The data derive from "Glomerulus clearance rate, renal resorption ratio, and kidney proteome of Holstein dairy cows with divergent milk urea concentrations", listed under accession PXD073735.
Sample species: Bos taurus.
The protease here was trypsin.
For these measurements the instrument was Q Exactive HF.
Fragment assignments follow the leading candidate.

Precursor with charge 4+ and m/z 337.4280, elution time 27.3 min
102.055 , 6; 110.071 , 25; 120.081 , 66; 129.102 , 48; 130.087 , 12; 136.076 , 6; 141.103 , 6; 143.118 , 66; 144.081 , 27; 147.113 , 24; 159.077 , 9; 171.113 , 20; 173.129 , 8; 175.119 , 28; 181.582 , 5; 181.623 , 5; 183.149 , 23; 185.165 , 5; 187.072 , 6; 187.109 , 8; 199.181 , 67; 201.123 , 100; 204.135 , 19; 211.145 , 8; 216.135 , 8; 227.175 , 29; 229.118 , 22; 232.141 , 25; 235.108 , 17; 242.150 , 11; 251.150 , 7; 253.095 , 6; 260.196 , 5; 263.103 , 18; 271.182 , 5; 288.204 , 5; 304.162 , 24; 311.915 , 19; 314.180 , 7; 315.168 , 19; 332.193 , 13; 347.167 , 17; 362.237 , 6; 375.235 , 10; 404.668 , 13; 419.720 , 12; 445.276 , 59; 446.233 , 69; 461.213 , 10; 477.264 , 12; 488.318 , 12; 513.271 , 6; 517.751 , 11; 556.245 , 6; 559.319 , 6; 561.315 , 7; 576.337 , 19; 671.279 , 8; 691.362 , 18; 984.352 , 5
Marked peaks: 147.113 (y1); 260.196 (y2); 576.337 (y5); 446.233 (y8++); 171.113 (b2); 129.102 (y1-H2O); 130.087 (y1-NH3); 559.319 (y5-NH3); 143.118 (a2)
Possible identities:
  LGLGDSNNQSTLK	90%
PTMs: none | Theoretical neutral mass: 1345.6838 Da | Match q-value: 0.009 | Protein's organism: Bos taurus